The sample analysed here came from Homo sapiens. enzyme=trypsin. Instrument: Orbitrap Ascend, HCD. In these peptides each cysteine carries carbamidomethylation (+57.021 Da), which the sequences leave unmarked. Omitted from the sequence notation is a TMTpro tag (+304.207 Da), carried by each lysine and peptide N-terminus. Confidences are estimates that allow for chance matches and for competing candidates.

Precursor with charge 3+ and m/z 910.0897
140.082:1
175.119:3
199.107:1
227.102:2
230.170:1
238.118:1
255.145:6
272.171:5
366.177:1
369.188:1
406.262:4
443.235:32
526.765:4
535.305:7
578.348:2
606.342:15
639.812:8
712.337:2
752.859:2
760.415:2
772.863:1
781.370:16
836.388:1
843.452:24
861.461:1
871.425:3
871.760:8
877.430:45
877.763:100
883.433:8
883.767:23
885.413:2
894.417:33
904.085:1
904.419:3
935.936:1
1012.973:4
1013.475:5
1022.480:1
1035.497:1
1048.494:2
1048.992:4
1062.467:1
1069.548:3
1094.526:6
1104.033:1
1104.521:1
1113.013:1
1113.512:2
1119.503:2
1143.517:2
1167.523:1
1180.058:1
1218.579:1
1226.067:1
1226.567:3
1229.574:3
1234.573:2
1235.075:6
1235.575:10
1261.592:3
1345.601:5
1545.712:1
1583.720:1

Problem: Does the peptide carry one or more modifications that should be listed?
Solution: Yes, the peptide has phosphorylation on T6.

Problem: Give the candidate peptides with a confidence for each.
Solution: TEAPGT(+79.97)PEGPEPERPSPGDGNPR [firm, 99%]

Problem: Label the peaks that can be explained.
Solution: y1 175.119 | y2 272.171 | y4 443.235 | y7 712.337 | y10++ 526.765 | y12++ 639.812 | y14++ 752.859 | y15++ 781.370 | y17++ 894.417 | b1 406.262 | b2 535.305 | b3 606.342 | b5 760.415 | b8 1167.523 | b19++ 1143.517 | y2-NH3 255.145 | y3-NH3 369.188 | y10-NH3 1035.497 | y12-NH3 1261.592 | y15-NH3++ 772.863 | y17-H2O++ 885.413 | y18-H3PO4++ 935.936 | y20-H3PO4++ 1012.973 | y22-H3PO4++ 1113.013 | b6-H3PO4 843.452 | b8-H3PO4 1069.548 | b17-H2O++ 1048.494 | b19-H3PO4++ 1094.526 | b21-H3PO4++ 1180.058 | a3 578.348 | prec-H3PO4+++ 877.430 | prec-H2O+++ 904.085 | prec-NH3+++ 904.419 | int. PE-CO 199.107 | int. PE 227.102 | prec-H3PO4+++ M+1 877.763 | y20-H3PO4++ M+1 1013.475 | b17-H2O++ M+1 1048.992 | y22-H3PO4++ M+1 1113.512

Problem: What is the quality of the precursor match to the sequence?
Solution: +0.4 ppm, based on a calculated m/z of 910.0893.